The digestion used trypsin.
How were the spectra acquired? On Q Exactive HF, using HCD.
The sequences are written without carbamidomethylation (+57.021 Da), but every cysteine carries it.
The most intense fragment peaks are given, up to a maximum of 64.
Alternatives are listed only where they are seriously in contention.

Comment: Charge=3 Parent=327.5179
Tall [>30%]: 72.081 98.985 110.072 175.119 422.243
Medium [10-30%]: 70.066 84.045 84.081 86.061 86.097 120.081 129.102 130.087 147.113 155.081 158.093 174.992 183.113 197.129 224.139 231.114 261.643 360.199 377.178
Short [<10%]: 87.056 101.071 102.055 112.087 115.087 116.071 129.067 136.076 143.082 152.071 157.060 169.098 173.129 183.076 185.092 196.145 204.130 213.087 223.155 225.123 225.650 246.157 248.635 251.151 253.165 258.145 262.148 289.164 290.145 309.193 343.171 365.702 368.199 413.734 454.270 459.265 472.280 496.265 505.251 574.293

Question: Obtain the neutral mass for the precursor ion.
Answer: The calculation (m/z − 1.00728) × 3 returns 979.532 Da.

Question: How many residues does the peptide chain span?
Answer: The peptide has 8 residues.

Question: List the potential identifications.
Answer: HLRDVNAR
Confidence: 0.99

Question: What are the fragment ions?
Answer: immonium V at 72.081, immonium L/I at 86.097, immonium N at 87.056, immonium H at 110.072, immonium R-NH3 at 112.087, y1-NH3 at 158.093, y1 at 175.119, b3²⁺ at 204.130, a2 at 223.155, y2 at 246.157, b2 at 251.151, b4²⁺ at 261.643, y3-NH3 at 343.171, y3 at 360.199, y6²⁺ at 365.702, b6²⁺ at 368.199, y7-NH3²⁺ at 413.734, y7²⁺ at 422.243, y4 at 459.265, b4-NH3 at 505.251, y5 at 574.293

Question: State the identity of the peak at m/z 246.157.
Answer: m/z 246.157: y2, the last 2 residues (AR), charge 1+.

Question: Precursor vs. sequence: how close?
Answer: We calculate m/z 327.5177, so the error is +0.7 ppm.

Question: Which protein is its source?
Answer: Large ribosomal subunit protein eL37 (rpl-37.2, P49622, Caenorhabditis elegans), residues 66 to 73 (not unique: other genes encoding it, 1).